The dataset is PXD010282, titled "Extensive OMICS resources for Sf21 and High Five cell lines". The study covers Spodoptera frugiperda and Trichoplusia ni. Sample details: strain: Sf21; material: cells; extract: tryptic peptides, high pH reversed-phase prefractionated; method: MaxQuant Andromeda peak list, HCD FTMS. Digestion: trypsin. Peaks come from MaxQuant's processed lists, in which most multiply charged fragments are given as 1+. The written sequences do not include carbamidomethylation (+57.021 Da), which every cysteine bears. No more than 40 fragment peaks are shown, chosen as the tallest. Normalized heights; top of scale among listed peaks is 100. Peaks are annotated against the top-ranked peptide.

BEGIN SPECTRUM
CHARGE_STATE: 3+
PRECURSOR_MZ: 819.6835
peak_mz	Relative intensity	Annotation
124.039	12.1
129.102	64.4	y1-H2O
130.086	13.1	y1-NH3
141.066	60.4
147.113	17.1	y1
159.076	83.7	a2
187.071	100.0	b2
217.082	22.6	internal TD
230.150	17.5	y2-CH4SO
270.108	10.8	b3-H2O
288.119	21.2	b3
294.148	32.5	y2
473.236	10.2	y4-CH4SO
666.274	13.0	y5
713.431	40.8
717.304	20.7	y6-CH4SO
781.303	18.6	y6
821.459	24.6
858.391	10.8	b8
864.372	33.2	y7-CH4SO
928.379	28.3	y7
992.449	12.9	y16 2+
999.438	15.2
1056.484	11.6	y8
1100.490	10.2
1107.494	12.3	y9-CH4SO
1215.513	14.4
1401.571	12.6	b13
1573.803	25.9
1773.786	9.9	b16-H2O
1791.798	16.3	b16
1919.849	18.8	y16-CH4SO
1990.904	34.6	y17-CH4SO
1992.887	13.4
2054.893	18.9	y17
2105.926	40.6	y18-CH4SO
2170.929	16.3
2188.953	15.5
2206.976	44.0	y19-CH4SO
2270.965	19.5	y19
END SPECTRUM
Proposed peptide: GETDAEVRPESDDKFDENEM[+15.9949]K
Certainty: 0.99
Formula: C99H153N27O44S
Bonds covered: 11 of 20
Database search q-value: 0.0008
Precursor neutral mass: 2456.029 Da